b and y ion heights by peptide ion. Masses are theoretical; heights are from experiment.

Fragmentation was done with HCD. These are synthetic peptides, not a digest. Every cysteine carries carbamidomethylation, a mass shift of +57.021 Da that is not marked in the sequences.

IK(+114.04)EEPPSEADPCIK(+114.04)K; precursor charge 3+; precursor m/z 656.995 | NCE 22
-----
1. 147.113 7.00 = y(1)
2. 356.187 8.00 = b(5)^2
3. 356.229 8.00 = b(2)
4. 380.213 87.99 = y(5)^2
5. 389.251 6.00 = y(2)
6. 404.714 7.00 = b(6)^2
7. 437.726 12.00 = y(6)^2
8. 448.230 9.00 = b(7)^2
9. 473.245 14.00 = y(7)^2
10. 485.272 5.00 = b(3)
11. 502.335 2.00 = y(3)
12. 512.751 23.00 = b(8)^2
13. 537.766 4.00 = y(8)^2
14. 548.269 23.00 = b(9)^2
15. 605.783 38.99 = b(10)^2
16. 614.314 32.01 = b(4)
17. 629.808 6.00 = y(10)^2
18. 662.365 7.00 = y(4)
19. 678.335 31.01 = y(11)^2
20. 711.367 18.01 = b(5)
21. 734.325 4.00 = b(12)^2
22. 742.856 3.00 = y(12)^2
23. 759.418 100.00 = y(5)
24. 790.867 2.00 = b(13)^2
25. 807.377 12.00 = y(13)^2
26. 808.420 3.00 = b(6)
27. 874.445 31.01 = y(6)
28. 895.452 14.00 = b(7)
29. 911.936 13.00 = b(14)^2
30. 928.446 5.00 = y(14)^2
31. 945.482 22.00 = y(7)
32. 1024.495 13.00 = b(8)
33. 1074.525 6.00 = y(8)
34. 1095.532 8.00 = b(9)
35. 1161.557 8.00 = y(9)
36. 1210.559 31.01 = b(10)
37. 1258.610 3.00 = y(10)
-----

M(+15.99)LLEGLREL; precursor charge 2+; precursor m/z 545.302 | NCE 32
-----
1. 132.102 8.00 = y(1)
2. 261.127 30.00 = b(2)
3. 374.211 27.00 = b(3)
4. 417.246 8.00 = y(3)
5. 530.330 4.00 = y(4)
6. 587.351 49.00 = y(5)
7. 716.394 77.98 = y(6)
8. 829.478 100.00 = y(7)
9. 942.562 15.00 = y(8)
10. 958.503 3.00 = b(8)
-----

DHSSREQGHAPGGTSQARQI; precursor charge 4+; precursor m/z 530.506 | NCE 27
-----
1. 132.102 4.76 = y(1)
2. 253.093 25.39 = b(2)
3. 345.485 6.35 = b(9)^3
4. 351.698 20.63 = y(6)^2
5. 369.164 11.11 = b(10)^3
6. 416.262 25.39 = y(3)
7. 420.522 9.52 = b(12)^3
8. 439.529 17.46 = b(13)^3
9. 473.212 38.09 = b(14)^3
10. 487.299 93.65 = y(4)
11. 502.222 31.74 = b(15)^3
12. 507.770 50.78 = y(10)^2
13. 517.724 58.74 = b(9)^2
14. 544.909 22.22 = b(16)^3
15. 553.242 100.00 = b(10)^2
16. 615.357 60.30 = y(5)
17. 622.977 30.15 = y(18)^3
18. 630.279 9.52 = b(12)^2
19. 658.790 33.33 = b(13)^2
20. 663.307 25.39 = b(19)^3
21. 702.389 50.78 = y(6)
22. 709.314 38.09 = b(14)^2
23. 752.830 19.04 = b(15)^2
24. 1105.477 12.70 = b(10)
-----

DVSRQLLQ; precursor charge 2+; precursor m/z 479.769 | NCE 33
-----
1. 147.076 100.00 = y(1)
2. 215.103 12.00 = b(2)
3. 260.160 22.00 = y(2)
4. 293.651 7.00 = b(5)^2
5. 350.193 5.00 = b(6)^2
6. 458.236 9.00 = b(4)
7. 586.294 26.00 = b(5)
8. 657.404 3.00 = y(5)
9. 699.378 60.01 = b(6)
10. 744.436 48.00 = y(6)
11. 812.462 48.00 = b(7)
-----

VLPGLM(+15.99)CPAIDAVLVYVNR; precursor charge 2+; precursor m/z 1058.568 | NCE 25
-----
1. 289.162 1.00 = y(2)
2. 388.230 2.00 = y(3)
3. 551.294 6.00 = y(4)
4. 627.353 2.00 = b(6)
5. 650.362 2.00 = y(5)
6. 763.446 3.00 = y(6)
7. 787.384 2.00 = b(7)
8. 933.552 2.00 = y(8)
9. 952.492 100.00 = y(17)^2
10. 1009.034 2.00 = y(18)^2
11. 1048.579 3.00 = y(9)
12. 1329.753 7.00 = y(12)
13. 1353.691 1.00 = b(13)
14. 1489.783 3.00 = y(13)
15. 1636.819 2.00 = y(14)
-----

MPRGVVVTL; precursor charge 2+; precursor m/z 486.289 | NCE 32
-----
1. 132.102 34.01 = y(1)
2. 233.150 72.02 = y(2)
3. 271.149 2.00 = b(5)^2
4. 320.684 5.00 = b(6)^2
5. 332.218 2.00 = y(3)
6. 385.202 4.00 = b(3)
7. 420.742 5.00 = b(8)^2
8. 541.292 18.01 = b(5)
9. 640.360 93.02 = b(6)
10. 739.428 100.00 = b(7)
11. 840.476 24.00 = b(8)
-----

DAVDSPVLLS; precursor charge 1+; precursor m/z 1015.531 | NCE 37
-----
1. 187.071 100.00 = b(2)
2. 219.134 9.00 = y(2)
3. 286.140 77.00 = b(3)
4. 332.218 6.00 = y(3)
5. 401.167 42.99 = b(4)
6. 488.199 48.00 = b(5)
7. 528.339 11.00 = y(5)
8. 585.251 42.99 = b(6)
9. 684.320 20.00 = b(7)
10. 797.404 4.00 = b(8)
-----

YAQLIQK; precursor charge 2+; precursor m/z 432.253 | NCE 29
-----
1. 147.113 87.01 = y(1)
2. 235.108 36.01 = b(2)
3. 275.171 37.01 = y(2)
4. 363.166 21.00 = b(3)
5. 388.255 23.00 = y(3)
6. 476.250 12.00 = b(4)
7. 501.340 41.99 = y(4)
8. 629.398 74.02 = y(5)
9. 700.435 100.00 = y(6)
-----

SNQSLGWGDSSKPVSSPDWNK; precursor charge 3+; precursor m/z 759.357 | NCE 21
-----
1. 147.113 2.00 = y(1)
2. 202.082 16.00 = b(2)
3. 330.141 14.00 = b(3)
4. 417.173 12.00 = b(4)
5. 447.235 4.00 = y(3)
6. 515.254 13.00 = y(9)^2
7. 530.257 12.00 = b(5)
8. 579.301 2.00 = y(10)^2
9. 587.278 7.00 = b(6)
10. 622.817 1.00 = y(11)^2
11. 624.286 1.00 = b(12)^2
12. 659.315 5.00 = y(5)
13. 666.333 7.00 = y(12)^2
14. 722.347 2.00 = b(14)^2
15. 723.847 4.00 = y(13)^2
16. 746.347 3.00 = y(6)
17. 752.357 50.00 = y(14)^2
18. 773.358 6.00 = b(7)
19. 833.379 7.00 = y(7)
20. 845.397 23.00 = y(15)^2
21. 873.908 100.00 = y(16)^2
22. 930.450 32.01 = y(17)^2
23. 932.447 2.00 = y(8)
24. 945.406 1.00 = b(9)
25. 973.966 58.01 = y(18)^2
26. 1029.500 24.00 = y(9)
27. 1037.995 23.00 = y(19)^2
28. 1119.470 1.00 = b(11)
29. 1247.565 3.00 = b(12)
-----

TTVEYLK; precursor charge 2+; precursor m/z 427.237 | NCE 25
-----
1. 147.113 8.00 = y(1)
2. 203.103 29.00 = b(2)
3. 260.197 7.00 = y(2)
4. 326.189 3.00 = y(5)^2
5. 376.713 5.00 = y(6)^2
6. 423.260 12.00 = y(3)
7. 552.303 29.00 = y(4)
8. 651.371 100.00 = y(5)
9. 752.419 26.00 = y(6)
-----

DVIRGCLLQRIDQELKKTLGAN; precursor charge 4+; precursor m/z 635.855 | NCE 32
-----
1. 133.061 78.56 = y(1)
2. 204.098 7.14 = y(2)
3. 215.103 7.14 = b(2)
4. 422.766 14.28 = y(8)^2
5. 551.317 10.71 = y(10)^2
6. 603.346 14.28 = y(6)
7. 606.338 3.57 = b(10)^2
8. 689.389 7.14 = b(17)^3
9. 701.340 3.57 = b(6)
10. 720.393 53.56 = b(12)^2
11. 723.072 7.14 = b(18)^3
12. 731.441 14.28 = y(7)
13. 760.767 14.28 = b(19)^3
14. 776.106 7.14 = y(20)^3
15. 779.774 21.42 = b(20)^3
16. 784.422 21.42 = b(13)^2
17. 803.453 100.00 = b(21)^3
18. 814.424 7.14 = b(7)
19. 848.944 50.00 = b(14)^2
20. 905.486 14.28 = b(15)^2
21. 969.533 7.14 = b(16)^2
-----